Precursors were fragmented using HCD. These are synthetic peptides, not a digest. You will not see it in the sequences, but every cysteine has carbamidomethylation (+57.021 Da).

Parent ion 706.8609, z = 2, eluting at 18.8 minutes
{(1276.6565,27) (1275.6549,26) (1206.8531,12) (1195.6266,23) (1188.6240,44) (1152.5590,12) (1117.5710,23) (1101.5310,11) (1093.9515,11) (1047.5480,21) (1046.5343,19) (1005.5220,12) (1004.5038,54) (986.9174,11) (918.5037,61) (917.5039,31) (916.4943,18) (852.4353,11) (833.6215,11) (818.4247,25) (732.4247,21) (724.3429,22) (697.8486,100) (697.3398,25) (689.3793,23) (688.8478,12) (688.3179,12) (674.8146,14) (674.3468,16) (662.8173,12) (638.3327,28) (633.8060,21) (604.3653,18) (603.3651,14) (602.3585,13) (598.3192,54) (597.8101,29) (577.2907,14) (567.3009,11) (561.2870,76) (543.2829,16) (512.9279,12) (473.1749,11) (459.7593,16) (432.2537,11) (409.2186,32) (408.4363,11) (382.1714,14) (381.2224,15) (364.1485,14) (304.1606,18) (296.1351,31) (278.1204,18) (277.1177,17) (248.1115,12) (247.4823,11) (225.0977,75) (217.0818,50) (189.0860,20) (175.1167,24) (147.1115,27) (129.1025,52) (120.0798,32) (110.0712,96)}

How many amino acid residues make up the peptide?
It has 12 residues.

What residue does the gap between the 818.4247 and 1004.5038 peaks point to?
The residue mass of tryptophan (W) is 186.0793, which matches the gap of 186.0791.

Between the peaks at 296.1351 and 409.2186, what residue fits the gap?
Between the peaks lies a gap of 113.0835, matching leucine or isoleucine (L/I), for which the residue mass is 113.0841.

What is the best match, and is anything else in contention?
HSALWEKPSTEK
Probability correct: 99%
Alternative assignments: none

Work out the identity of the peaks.
110.0712 -> imm H, 129.1025 -> y1-H2O, 147.1115 -> y1, 189.0860 -> int(ST), 225.0977 -> b2, 296.1351 -> b3, 381.2224 -> a4, 409.2186 -> b4, 561.2870 -> y5, 577.2907 -> b5-H2O, 633.8060 -> b11^2+, 638.3327 -> y11^2+, 689.3793 -> y6, 697.8486 -> precursor-H2O^2+, 724.3429 -> b6, 818.4247 -> y7, 852.4353 -> b7, 1004.5038 -> y8, 1188.6240 -> y10, 1275.6549 -> y11, 1276.6565 -> y11 isotope

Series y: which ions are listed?
y1, y5, y6, y7, y8, y10 and y11.

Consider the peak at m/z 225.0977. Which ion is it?
m/z 225.0977 represents b2, namely the first 2 residues (HS), charge 1+.

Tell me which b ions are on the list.
b2, b3, b4, b6, b7 and b11.

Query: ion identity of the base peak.
The peak at m/z 697.8486 belongs to precursor-H2O^2+, i.e. the whole peptide after loss of water.